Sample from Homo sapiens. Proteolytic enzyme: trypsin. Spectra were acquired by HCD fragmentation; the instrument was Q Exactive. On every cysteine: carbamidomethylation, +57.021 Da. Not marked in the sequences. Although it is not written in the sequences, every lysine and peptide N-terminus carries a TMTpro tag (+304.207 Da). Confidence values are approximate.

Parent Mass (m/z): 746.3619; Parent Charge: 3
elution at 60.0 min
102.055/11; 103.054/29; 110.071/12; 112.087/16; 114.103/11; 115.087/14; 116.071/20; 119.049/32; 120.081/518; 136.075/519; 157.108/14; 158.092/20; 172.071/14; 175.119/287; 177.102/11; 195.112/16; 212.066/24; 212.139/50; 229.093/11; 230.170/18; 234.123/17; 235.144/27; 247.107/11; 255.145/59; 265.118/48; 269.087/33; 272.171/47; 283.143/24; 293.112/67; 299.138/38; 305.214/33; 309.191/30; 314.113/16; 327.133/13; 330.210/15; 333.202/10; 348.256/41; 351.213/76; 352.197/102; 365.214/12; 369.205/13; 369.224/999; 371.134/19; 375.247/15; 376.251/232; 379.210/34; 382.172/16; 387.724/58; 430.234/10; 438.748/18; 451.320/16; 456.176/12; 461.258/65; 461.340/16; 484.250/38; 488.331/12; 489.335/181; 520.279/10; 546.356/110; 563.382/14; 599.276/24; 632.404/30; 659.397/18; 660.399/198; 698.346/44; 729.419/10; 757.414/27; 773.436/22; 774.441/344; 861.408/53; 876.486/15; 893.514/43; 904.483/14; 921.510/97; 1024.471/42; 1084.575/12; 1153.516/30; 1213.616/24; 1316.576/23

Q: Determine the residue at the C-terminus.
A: R, arginine.

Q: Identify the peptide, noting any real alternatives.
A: ALGNNFYEYYVDDPPR, fairly confident, 90%

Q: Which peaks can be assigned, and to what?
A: 102.055 E immonium; 112.087 R-NH3 immonium; 120.081 F immonium; 136.075 Y immonium; 157.108 y1-H2O; 158.092 y1-NH3; 172.071 internal GN; 175.119 y1; 195.112 internal PP; 229.093 internal NN; 255.145 y2-NH3; 265.118 internal YE-CO; 272.171 y2; 293.112 internal YE; 299.138 internal YY-CO; 305.214 intact tag; 327.133 internal YY; 348.256 a1; 351.213 y3-H2O; 352.197 y3-NH3; 369.224 y3; 376.251 b1; 456.176 internal YEY; 461.340 a2; 484.250 y4; 489.335 b2; 546.356 b3; 599.276 y5; 632.404 a4; 660.399 b4; 698.346 y6; 757.414 b5-NH3; 774.441 b5; 861.408 y7; 893.514 a6; 904.483 b6-NH3; 921.510 b6; 1024.471 y8; 1084.575 b7; 1153.516 y9; 1213.616 b8; 1316.576 y10